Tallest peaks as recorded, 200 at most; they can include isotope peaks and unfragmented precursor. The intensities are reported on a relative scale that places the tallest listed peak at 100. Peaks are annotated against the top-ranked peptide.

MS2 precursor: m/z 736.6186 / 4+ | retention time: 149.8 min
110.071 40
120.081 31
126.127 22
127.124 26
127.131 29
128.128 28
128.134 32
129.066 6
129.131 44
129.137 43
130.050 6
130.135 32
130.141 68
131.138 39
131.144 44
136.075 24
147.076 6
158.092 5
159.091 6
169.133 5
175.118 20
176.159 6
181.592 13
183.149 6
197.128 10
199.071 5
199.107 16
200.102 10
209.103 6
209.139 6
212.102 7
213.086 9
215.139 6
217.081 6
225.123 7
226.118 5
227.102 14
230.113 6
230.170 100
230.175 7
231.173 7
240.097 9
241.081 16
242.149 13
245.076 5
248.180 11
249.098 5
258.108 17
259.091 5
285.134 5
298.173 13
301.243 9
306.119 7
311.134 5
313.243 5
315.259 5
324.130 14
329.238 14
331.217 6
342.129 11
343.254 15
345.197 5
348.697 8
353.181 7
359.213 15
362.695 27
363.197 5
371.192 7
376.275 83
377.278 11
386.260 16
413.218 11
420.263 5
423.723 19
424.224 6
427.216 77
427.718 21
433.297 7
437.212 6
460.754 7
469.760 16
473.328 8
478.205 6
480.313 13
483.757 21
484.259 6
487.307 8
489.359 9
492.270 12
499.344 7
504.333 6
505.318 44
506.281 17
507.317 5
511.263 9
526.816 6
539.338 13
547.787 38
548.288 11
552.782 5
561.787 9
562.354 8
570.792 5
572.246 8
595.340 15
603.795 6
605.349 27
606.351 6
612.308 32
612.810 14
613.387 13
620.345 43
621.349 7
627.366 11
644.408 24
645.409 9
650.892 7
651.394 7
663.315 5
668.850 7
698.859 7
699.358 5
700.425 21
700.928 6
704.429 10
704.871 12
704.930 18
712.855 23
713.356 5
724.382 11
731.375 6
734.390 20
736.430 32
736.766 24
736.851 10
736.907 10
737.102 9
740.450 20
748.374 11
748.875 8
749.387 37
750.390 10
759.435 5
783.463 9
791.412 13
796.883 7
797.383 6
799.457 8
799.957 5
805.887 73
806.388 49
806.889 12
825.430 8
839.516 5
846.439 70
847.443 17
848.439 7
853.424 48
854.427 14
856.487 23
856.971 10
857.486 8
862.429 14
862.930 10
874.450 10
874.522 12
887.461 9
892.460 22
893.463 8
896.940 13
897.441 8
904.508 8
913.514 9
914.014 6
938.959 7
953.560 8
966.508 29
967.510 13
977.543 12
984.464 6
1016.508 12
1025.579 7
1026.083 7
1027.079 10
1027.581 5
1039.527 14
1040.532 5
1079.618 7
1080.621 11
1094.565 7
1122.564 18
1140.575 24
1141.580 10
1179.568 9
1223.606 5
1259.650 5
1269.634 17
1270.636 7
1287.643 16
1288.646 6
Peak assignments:
ion	m/z
y(1)	376.275
y(2)	505.318
y(3)	620.345
y(4)	749.387
y(5)	846.439
y(5) 2+	423.723
b(1)	359.213
b(2)	506.281
b(3)	605.349
b(4)	734.390
b(5)	791.412
b(6)	892.460
b(7)	1039.527
b(8)	1140.575
b(9)	1287.643
b(10) 2+	712.855
b(11) 2+	748.374
b(12) 2+	805.887
b(13) 2+	862.429
y(2)-H2O	487.307
y(4)-H2O	731.375
b(6)-H2O	874.450
b(8)-H2O	1122.564
b(9)-H2O	1269.634
b(12)-H2O 2+	796.883
b(13)-H2O 2+	853.424
a(1)	331.217
a(9)	1259.650
internal-TL-H2O	197.128
internal-PE-CO	199.107
internal-HA	209.103
internal-TL	215.139
internal-ED-CO	217.081
internal-PE	227.102
internal-ED	245.076
internal-FH	285.134
internal-HAD	324.130
internal-PED	342.129
internal-HADL	437.212
imm(H)	110.071
imm(F)	120.081
whole tag	230.170
tag reporter	126.127
tag reporter	127.124
tag reporter	127.131
tag reporter	128.128
tag reporter	128.134
tag reporter	129.131
tag reporter	129.137
tag reporter	130.135
tag reporter	130.141
tag reporter	131.138
tag reporter	131.144
whole tag 13C	231.173
y(1) 13C	377.278
y(5) 2+ 13C	424.224
b(3) 13C	606.351
y(3) 13C	621.349
b(10) 2+ 13C	713.356
b(11) 2+ 13C	748.875
y(4) 13C	750.390
b(12)-H2O 2+ 13C	797.383
b(12) 2+ 13C	806.388
b(12) 2+ 13C2	806.889
y(5) 13C	847.443
b(13) 2+ 13C	862.930
b(6) 13C	893.463
b(7) 13C	1040.532
b(8) 13C	1141.580
b(9)-H2O 13C	1270.636
b(9) 13C	1288.646
Putative peptide: [TMT6plex]-EFVEGTFTFHADLC[Carbamidomethyl]TLPEDEK[TMT6plex] (99%)
PTMs: a TMT 6/10/11-plex tag on the N-terminus, carbamidomethylation on C14 and a TMT 6/10/11-plex tag on K21
Formula: C127[13C]8H201N27[15N]2O42S
Calculated monoisotopic mass: 2942.4414 Da
Mass error: +1.3 ppm
Cleavages seen: 18 of 20
Order taken from the database: C14-L16

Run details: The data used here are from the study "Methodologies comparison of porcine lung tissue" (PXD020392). The specimen is from Sus scrofa domesticus. Conditions of this sample: material: lung tissue; tmt mix: control and hydrogen sulfide inhalation lung samples; fraction: fraction 4. Proteolysis: trypsin. Recorded with HCD fragmentation (instrument: Orbitrap Fusion Lumos).